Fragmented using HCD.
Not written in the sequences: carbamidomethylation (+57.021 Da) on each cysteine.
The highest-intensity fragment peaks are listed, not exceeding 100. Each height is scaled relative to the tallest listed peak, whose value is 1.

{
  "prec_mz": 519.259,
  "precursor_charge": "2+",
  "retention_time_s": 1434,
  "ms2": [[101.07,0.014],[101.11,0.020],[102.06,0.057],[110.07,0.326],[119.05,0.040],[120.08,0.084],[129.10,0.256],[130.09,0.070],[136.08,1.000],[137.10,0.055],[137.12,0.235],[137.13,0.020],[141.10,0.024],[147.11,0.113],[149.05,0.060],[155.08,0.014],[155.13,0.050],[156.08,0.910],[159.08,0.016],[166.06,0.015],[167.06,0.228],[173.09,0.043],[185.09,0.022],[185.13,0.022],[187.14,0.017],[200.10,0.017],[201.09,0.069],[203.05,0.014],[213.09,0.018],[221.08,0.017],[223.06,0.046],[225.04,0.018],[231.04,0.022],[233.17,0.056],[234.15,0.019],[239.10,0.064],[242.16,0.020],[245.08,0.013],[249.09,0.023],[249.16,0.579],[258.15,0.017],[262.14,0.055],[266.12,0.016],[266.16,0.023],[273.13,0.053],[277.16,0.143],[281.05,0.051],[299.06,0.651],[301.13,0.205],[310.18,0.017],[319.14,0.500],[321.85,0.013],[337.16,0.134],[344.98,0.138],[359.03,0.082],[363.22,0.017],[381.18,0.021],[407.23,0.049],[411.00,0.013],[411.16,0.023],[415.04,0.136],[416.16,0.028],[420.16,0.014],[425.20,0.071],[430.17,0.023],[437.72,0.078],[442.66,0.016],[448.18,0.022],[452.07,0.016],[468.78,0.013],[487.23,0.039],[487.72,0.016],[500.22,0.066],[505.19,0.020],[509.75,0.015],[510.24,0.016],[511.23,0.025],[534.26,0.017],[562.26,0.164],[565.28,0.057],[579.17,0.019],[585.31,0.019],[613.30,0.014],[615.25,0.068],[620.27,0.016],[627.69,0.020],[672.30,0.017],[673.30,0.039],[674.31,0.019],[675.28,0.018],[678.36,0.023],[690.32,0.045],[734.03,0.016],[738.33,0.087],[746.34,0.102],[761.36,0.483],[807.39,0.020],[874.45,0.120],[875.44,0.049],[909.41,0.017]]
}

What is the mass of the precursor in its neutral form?
The m/z less the proton mass (1.00728), all multiplied by 2, is 1036.503 Da.

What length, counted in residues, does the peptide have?
Residue count: 8.

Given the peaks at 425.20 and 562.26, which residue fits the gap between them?
The gap amounts to 137.06; the matching residue is histidine (H) at residue mass 137.06.

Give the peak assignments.
| m/z | ion |
|---|---|
| 101.07 | immonium Q |
| 101.11 | immonium K |
| 110.07 | immonium H |
| 129.10 | y1-H2O |
| 130.09 | y1-NH3 |
| 136.08 | immonium Y |
| 147.11 | y1 |
| 249.16 | a2 |
| 262.14 | y2 |
| 277.16 | b2 |
| 337.16 | AQH internal |
| 381.18 | y6(2+) |
| 416.16 | HYD internal |
| 425.20 | y3 |
| 437.72 | y7(2+) |
| 500.22 | AQHY internal |
| 562.26 | y4 |
| 585.31 | a5 |
| 613.30 | b5 |
| 672.30 | y5-H2O |
| 673.30 | y5-NH3 |
| 690.32 | y5 |
| 761.36 | y6 |
| 874.45 | y7 |

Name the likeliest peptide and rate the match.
{"YLAQHYDK": "99%"}